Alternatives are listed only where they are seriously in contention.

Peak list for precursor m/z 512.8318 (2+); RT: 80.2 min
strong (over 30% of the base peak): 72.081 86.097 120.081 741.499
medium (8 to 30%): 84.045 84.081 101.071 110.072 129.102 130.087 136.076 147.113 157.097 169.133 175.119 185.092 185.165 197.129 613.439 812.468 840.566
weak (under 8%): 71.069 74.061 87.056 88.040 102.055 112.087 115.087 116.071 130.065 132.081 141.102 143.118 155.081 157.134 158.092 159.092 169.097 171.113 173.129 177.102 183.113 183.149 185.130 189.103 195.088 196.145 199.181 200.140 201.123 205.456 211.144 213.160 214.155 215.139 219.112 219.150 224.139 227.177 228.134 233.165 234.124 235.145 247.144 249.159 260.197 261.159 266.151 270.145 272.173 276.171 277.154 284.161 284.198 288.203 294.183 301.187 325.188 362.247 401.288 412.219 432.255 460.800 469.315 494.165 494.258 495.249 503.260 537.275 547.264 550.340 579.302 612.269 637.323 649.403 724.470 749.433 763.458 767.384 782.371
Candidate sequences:
* SPVQVILLR - 99%
Molecular formula: C47H85N13O12
Bond coverage: 7 of 8
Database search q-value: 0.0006
From protein: Transmembrane protein 201 (TMEM201, Q5SNT2)
Residues: 210-218
Organism: Homo sapiens
Precursor neutral mass: 1023.649 Da
Peak assignments:
* 86.097 = imm. L/I
* 72.081 = imm. V
* 741.499 = y6
* 613.439 = y5
* 185.092 = b2
* 175.119 = y1
* 185.165 = int. VI-CO
* 157.097 = a2
* 840.566 = y7
* 169.133 = int. PV-CO
* 197.129 = int. PV
* 101.071 = imm. Q
* 84.045 = imm. Q-NH3
* 469.315 = y8++
* 213.160 = int. VI
* 284.161 = b3
* 228.134 = int. VQ
* 401.288 = y3
* 199.181 = int. IL-CO
* 412.219 = b4
* 724.470 = y6-NH3
* 288.203 = y2
* 266.151 = b3-H2O
* 325.188 = int. PVQ
* 200.140 = int. VQ-CO
* 112.087 = imm. R-NH3
* 494.258 = b5-NH3
* 460.800 = y8-NH3++
* 227.177 = int. IL
* 158.092 = y1-NH3

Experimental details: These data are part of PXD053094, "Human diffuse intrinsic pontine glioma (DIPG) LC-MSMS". Origin (species): Homo sapiens. For digestion, trypsin was used. Measured on Q Exactive HF (HCD).